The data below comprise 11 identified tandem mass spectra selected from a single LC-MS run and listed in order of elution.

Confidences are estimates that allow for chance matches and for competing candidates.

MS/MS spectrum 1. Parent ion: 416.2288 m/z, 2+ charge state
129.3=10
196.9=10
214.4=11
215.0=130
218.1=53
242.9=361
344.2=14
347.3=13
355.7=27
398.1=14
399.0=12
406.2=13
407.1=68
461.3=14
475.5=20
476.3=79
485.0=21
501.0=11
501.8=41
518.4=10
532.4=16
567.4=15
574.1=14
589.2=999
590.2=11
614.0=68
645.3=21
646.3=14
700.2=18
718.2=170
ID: IEIEEAK
Match probability: 99%
PTMs: none
Precursor mass error: +5.4 ppm
Cleavages seen: 5 of 6
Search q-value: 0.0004
Measured neutral mass: 830.443 Da
Ions assigned: {"y(2)": 218.1, "y(4)": 476.3, "y(5)": 589.2, "y(6)": 718.2, "b(2)": 242.9, "b(4)": 485.0, "b(5)": 614.0, "a(2)": 215.0, "prec-H2O(2+)": 407.1, "y(5) M+1": 590.2}

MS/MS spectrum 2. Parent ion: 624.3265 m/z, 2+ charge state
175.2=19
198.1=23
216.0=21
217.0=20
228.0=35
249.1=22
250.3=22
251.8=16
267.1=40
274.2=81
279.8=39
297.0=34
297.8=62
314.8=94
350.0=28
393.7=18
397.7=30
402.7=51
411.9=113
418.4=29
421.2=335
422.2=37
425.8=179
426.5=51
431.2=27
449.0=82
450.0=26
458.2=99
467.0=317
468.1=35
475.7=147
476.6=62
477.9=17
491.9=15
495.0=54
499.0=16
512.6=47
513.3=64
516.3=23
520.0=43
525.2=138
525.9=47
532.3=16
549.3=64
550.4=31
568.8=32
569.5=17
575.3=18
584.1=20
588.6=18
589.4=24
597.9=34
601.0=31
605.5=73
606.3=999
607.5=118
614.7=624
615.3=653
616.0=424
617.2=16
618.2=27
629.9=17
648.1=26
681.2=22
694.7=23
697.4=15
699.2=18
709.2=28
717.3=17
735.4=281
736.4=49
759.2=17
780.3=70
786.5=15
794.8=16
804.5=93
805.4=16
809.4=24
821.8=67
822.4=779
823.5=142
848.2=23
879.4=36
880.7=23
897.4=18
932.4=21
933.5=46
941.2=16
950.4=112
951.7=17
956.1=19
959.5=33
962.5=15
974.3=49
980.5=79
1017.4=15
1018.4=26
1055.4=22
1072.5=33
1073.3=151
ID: [Gln->pyro-Glu]-QSVQSEGKFVR
Match probability: 99%
PTMs: cyclisation to pyroglutamate on the N-terminus
Precursor mass error: +6.3 ppm
Cleavages seen: 9 of 10
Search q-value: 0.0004
Measured neutral mass: 1246.638 Da
Ions assigned: {"y(2)": 274.2, "y(3)": 421.2, "y(4)": 549.3, "y(5)": 606.3, "y(6)": 735.4, "y(7)": 822.4, "y(7)(2+)": 411.9, "y(8)": 950.4, "y(8)(2+)": 475.7, "y(9)(2+)": 525.2, "b(5)": 513.3, "b(9)": 974.3, "b(10)": 1073.3, "y(5)-NH3": 589.4, "y(7)-H2O": 804.5, "y(8)-H2O": 932.4, "y(8)-NH3": 933.5, "b(7)-H2O": 681.2, "b(8)-H2O": 809.4, "b(10)-H2O": 1055.4, "prec-H2O(2+)": 615.3, "y(3) M+1": 422.2, "y(4) M+1": 550.4, "y(6) M+1": 736.4, "y(7) M+1": 823.5}

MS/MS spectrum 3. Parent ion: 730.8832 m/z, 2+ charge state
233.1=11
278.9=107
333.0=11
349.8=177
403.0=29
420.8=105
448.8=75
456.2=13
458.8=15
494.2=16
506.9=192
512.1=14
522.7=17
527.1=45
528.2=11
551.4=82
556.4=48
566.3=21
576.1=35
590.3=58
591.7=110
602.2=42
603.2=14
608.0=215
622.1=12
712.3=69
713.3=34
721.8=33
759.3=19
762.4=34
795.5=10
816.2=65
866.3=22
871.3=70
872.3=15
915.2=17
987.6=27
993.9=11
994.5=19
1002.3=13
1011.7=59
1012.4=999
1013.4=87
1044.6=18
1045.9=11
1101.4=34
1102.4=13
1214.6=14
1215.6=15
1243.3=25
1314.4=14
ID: YDAVPVGHYGLAAK
Match probability: 99%
PTMs: none
Precursor mass error: +4.0 ppm
Cleavages seen: 5 of 13
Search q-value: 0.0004
Measured neutral mass: 1459.752 Da
Ions assigned: {"y(8)": 816.2, "y(10)": 1012.4, "y(10)(2+)": 506.9, "y(11)(2+)": 556.4, "y(12)(2+)": 591.7, "b(2)": 278.9, "b(3)": 349.8, "b(9)": 1002.3, "prec-H2O(2+)": 721.8, "y(10) M+1": 1013.4}

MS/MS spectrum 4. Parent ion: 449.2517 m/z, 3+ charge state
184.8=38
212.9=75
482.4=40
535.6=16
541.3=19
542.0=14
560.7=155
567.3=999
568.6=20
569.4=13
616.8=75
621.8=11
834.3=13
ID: LVGIESLSEKDR
Match probability: 90%
PTMs: none
Precursor mass error: +6.2 ppm
Cleavages seen: 3 of 11
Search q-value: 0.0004
Measured neutral mass: 1344.733 Da
Ions assigned: {"y(8)(2+)": 482.4, "y(10)(2+)": 567.3, "y(11)(2+)": 616.8}

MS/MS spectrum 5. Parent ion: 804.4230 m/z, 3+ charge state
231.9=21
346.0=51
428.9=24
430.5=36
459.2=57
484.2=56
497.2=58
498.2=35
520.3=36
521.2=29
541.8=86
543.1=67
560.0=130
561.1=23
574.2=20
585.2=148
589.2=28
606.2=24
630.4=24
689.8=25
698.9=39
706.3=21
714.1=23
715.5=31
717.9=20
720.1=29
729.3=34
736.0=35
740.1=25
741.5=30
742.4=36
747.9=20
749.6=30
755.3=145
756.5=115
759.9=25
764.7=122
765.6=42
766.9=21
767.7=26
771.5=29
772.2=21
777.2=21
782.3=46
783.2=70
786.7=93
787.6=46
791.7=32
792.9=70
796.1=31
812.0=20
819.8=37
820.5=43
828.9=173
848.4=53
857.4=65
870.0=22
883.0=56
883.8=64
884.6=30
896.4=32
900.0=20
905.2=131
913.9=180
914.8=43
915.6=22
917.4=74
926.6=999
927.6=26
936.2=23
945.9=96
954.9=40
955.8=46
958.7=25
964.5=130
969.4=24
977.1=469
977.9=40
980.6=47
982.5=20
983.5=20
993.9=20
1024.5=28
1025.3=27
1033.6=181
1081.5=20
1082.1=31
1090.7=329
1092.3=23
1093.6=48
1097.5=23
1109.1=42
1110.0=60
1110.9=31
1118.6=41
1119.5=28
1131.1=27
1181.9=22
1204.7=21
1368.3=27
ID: C[Carbamidomethyl]ANLTPSQQAEKEAQGITPVIR
Match probability: 99%
PTMs: carbamidomethylation on C1
Precursor mass error: +8.2 ppm
Cleavages seen: 9 of 21
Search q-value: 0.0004
Measured neutral mass: 2410.247 Da
Ions assigned: {"y(4)": 484.2, "y(5)": 585.2, "y(7)": 755.3, "y(13)(2+)": 706.3, "y(17)(2+)": 926.6, "y(18)(2+)": 977.1, "y(19)(2+)": 1033.6, "y(20)(2+)": 1090.7, "b(2)": 231.9, "b(3)": 346.0, "b(4)": 459.2, "b(5)": 560.0, "b(14)(2+)": 764.7, "b(15)(2+)": 828.9, "b(17)(2+)": 913.9, "b(18)(2+)": 964.5, "b(14)-NH3(2+)": 756.5, "b(17)-H2O(2+) or b(17)-NH3(2+)": 905.2, "b(5) M+1": 561.1}

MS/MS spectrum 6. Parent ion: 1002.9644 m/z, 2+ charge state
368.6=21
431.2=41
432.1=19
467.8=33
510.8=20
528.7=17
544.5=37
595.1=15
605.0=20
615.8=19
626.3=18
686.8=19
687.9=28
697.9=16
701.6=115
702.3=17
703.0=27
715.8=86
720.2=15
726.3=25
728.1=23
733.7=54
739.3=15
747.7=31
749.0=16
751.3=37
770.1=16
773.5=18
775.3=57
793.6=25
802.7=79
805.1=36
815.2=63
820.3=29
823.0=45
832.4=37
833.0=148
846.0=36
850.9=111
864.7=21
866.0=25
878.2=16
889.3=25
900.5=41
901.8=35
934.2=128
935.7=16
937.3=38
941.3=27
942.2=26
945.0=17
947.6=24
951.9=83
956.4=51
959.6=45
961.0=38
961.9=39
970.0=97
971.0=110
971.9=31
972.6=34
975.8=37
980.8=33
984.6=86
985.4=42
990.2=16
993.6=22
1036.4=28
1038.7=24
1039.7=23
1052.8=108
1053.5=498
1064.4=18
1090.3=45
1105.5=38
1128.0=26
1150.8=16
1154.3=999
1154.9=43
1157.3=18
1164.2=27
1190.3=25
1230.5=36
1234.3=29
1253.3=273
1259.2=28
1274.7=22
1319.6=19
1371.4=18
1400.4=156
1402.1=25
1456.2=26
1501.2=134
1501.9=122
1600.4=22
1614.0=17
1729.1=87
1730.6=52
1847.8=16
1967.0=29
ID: EGMSVTFVTPNEM[Oxidation]DYLR
Match probability: 90%
PTMs: oxidation on M13
Precursor mass error: +8.7 ppm
Cleavages seen: 6 of 16
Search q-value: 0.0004
Measured neutral mass: 2003.914 Da
Ions assigned: {"y(7)": 956.4, "y(8)": 1053.5, "y(9)": 1154.3, "y(10)": 1253.3, "y(11)": 1400.4, "y(12)": 1501.9, "y(12)(2+)": 751.3, "y(8)-NH3": 1036.4, "b(8)-H2O": 833.0, "b(9)-H2O": 934.2}

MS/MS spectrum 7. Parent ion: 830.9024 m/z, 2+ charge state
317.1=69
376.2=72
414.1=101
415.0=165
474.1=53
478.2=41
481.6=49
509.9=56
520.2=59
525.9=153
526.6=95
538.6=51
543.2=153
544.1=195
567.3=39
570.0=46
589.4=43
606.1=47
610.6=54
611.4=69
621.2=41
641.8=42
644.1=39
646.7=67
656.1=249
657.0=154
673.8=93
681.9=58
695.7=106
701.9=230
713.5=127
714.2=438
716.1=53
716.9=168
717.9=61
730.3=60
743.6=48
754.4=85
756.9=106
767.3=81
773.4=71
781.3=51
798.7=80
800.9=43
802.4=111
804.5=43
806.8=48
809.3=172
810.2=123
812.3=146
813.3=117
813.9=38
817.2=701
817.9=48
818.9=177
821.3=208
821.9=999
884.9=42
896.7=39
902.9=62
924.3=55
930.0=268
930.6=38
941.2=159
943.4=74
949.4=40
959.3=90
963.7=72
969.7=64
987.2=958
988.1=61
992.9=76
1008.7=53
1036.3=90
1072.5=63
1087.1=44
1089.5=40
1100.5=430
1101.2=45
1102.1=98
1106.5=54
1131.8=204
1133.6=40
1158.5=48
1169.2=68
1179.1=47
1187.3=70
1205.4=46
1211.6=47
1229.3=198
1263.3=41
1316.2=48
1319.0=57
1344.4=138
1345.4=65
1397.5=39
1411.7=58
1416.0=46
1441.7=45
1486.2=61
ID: QGMDELGLDLDEVAR
Match probability: 99%
PTMs: none
Precursor mass error: +7.7 ppm
Cleavages seen: 8 of 14
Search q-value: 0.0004
Measured neutral mass: 1659.790 Da
Ions assigned: {"y(4)": 474.1, "y(7)": 817.2, "y(9)": 987.2, "y(10)": 1100.5, "y(11)": 1229.3, "y(12)": 1344.4, "b(3)": 317.1, "b(6)": 673.8, "b(9)": 959.3, "b(11)": 1187.3, "b(12)": 1316.2, "b(4)-NH3": 415.0, "b(5)-NH3": 544.1, "b(6)-H2O": 656.1, "b(7)-NH3": 714.2, "b(9)-H2O": 941.2, "b(11)-H2O": 1169.2, "b(13)-H2O": 1397.5, "prec-H2O(2+)": 821.9, "y(9) M+1": 988.1, "y(12) M+1": 1345.4}

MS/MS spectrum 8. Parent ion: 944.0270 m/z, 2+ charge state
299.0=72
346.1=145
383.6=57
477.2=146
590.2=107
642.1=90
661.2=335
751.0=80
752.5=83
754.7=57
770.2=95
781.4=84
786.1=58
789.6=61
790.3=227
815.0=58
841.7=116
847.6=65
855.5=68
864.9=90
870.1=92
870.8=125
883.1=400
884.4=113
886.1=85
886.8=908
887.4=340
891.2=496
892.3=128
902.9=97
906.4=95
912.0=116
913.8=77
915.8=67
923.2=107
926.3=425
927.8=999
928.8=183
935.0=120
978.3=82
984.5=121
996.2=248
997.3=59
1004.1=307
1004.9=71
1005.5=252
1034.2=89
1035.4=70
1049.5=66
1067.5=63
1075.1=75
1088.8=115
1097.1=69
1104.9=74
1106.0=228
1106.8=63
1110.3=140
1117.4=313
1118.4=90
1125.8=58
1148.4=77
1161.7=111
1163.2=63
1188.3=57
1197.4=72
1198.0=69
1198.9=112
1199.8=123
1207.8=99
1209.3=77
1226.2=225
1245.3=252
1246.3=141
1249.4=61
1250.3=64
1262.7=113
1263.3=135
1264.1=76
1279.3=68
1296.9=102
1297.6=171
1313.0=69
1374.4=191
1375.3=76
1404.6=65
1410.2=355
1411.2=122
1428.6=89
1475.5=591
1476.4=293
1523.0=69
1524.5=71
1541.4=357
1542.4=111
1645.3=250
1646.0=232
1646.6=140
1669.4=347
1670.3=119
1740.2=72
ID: IQGITEQILTEALMQAK
Match probability: 99%
PTMs: none
Precursor mass error: +11.2 ppm
Cleavages seen: 14 of 16
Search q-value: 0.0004
Measured neutral mass: 1886.039 Da
Ions assigned: {"y(3)": 346.1, "y(4)": 477.2, "y(5)": 590.2, "y(6)": 661.2, "y(7)": 790.3, "y(8)": 891.2, "y(9)": 1004.1, "y(10)": 1117.4, "y(11)": 1245.3, "y(12)": 1374.4, "y(13)": 1475.5, "y(16)(2+)": 887.4, "b(3)": 299.0, "b(6)": 642.1, "b(7)": 770.2, "b(8)": 883.1, "b(9)": 996.2, "b(12)": 1297.6, "b(14)": 1541.4, "b(15)": 1669.4, "b(9)-H2O": 978.3, "b(11)-NH3": 1209.3, "b(14)-NH3": 1524.5, "prec-H2O(2+)": 935.0, "y(8) M+1": 892.3, "b(9) M+1": 997.3, "y(9) M+1": 1004.9, "y(10) M+1": 1118.4, "y(11) M+1": 1246.3, "y(12) M+1": 1375.3, "y(13) M+1": 1476.4, "b(14) M+1": 1542.4, "b(15) M+1": 1670.3}

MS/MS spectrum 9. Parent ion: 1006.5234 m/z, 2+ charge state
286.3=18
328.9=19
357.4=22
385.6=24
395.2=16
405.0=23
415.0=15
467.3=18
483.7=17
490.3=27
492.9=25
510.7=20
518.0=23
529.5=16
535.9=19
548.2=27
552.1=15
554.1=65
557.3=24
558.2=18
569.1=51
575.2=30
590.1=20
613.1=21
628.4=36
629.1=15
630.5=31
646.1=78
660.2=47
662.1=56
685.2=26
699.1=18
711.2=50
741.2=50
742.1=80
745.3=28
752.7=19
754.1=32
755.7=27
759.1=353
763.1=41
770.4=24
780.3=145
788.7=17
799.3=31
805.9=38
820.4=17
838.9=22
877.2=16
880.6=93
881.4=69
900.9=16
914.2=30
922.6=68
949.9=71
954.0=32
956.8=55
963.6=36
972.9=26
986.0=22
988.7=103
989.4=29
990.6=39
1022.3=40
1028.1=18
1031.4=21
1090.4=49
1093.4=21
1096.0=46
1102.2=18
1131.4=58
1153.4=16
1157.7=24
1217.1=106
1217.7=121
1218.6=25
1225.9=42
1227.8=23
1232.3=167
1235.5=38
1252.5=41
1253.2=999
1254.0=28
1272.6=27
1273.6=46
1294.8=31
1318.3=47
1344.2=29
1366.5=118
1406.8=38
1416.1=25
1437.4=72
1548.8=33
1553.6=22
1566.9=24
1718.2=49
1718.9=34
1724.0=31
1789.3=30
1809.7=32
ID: GLQFEALPQFTPELFM[Oxidation]K
Match probability: 99%
PTMs: oxidation on M16
Precursor mass error: +9.8 ppm
Cleavages seen: 6 of 16
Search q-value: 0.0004
Measured neutral mass: 2011.032 Da
Ions assigned: {"y(4)": 554.1, "y(6)": 780.3, "y(10)": 1253.2, "y(11)": 1366.5, "y(12)": 1437.4, "b(5)": 575.2, "b(6)": 646.1, "b(7)": 759.1, "b(10)": 1131.4, "b(11)": 1232.3, "y(6)-NH3": 763.1, "y(10)-H2O": 1235.5, "b(6)-NH3": 629.1, "b(7)-H2O": 741.2, "b(7)-NH3": 742.1, "b(14)-H2O": 1553.6}

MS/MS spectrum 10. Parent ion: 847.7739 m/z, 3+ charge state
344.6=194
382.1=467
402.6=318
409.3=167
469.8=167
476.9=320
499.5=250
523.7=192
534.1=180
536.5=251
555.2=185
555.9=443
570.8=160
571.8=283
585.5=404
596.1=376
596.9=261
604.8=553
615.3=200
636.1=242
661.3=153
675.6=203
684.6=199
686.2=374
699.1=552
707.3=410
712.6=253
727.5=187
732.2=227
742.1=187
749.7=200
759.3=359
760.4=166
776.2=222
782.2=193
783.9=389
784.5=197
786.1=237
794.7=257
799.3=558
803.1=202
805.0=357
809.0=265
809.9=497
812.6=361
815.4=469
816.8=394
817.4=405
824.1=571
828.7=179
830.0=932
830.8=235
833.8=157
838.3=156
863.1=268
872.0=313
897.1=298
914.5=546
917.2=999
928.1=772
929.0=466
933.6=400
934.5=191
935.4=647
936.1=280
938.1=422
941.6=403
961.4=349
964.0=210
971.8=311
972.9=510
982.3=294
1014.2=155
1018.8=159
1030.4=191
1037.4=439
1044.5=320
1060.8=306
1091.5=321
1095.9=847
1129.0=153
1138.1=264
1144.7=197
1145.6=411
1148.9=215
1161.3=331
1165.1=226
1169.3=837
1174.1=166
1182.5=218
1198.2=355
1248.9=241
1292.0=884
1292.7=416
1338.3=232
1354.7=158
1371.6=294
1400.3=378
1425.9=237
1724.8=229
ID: ALGKESDVQIENLTMLLDGYFGK
Match probability: 99%
PTMs: none
Precursor mass error: +6.5 ppm
Cleavages seen: 8 of 22
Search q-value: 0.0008
Measured neutral mass: 2540.300 Da
Ions assigned: {"y(6)": 686.2, "y(7)": 799.3, "y(10)": 1144.7, "y(12)": 1371.6, "y(22)(3+)": 824.1, "b(15)(2+)": 815.4, "b(20)(2+)": 1095.9, "b(22)(2+)": 1198.2, "y(12)-NH3": 1354.7}

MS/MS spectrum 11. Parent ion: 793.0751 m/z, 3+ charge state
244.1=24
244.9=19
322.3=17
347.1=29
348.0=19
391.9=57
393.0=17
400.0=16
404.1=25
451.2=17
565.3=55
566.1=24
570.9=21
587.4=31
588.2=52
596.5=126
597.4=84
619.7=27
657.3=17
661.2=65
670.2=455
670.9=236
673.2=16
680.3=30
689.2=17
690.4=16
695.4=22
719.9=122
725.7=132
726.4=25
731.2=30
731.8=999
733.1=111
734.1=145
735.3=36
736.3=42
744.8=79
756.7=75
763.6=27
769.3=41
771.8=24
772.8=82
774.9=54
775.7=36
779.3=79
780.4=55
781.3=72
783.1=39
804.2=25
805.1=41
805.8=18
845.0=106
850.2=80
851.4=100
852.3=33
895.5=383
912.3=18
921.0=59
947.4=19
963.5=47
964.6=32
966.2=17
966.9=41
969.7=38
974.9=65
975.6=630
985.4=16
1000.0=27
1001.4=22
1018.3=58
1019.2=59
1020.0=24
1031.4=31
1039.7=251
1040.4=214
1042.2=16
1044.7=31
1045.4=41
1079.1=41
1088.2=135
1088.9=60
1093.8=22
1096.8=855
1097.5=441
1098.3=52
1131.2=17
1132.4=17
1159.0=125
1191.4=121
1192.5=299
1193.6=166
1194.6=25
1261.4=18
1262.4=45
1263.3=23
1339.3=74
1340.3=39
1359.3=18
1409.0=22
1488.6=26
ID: AINEC[Carbamidomethyl]TTVEEVIALVEEMKAK
Match probability: 99%
PTMs: carbamidomethylation on C5
Precursor mass error: +5.0 ppm
Cleavages seen: 6 of 20
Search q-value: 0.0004
Measured neutral mass: 2376.203 Da
Ions assigned: {"y(15)(2+)": 845.0, "y(16)(2+)": 895.5, "y(17)(2+)": 975.6, "y(18)(2+)": 1040.4, "y(19)(2+)": 1096.8, "y(19)(3+)": 731.8, "b(5)": 588.2, "b(14)(2+)": 772.8, "y(19)-H2O(2+)": 1088.2}

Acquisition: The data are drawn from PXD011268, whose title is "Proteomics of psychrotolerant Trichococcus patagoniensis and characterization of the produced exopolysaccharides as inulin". Sample organism: Trichococcus patagoniensis. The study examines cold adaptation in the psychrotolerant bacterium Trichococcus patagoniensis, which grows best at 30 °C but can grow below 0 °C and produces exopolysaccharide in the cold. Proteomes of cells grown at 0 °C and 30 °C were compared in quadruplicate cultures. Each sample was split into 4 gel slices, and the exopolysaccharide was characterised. Conditions of this sample: strain: DSM 18806T; material: cells; treatment: growth at 0 °C; extract: French press lysate, in-gel tryptic digest; fraction: gel slice b. The peptides result from digestion with trypsin. Instrument: LTQ Orbitrap (fragmentation by CID). Fragments were measured at unit resolution, so match them within 0.5 m/z.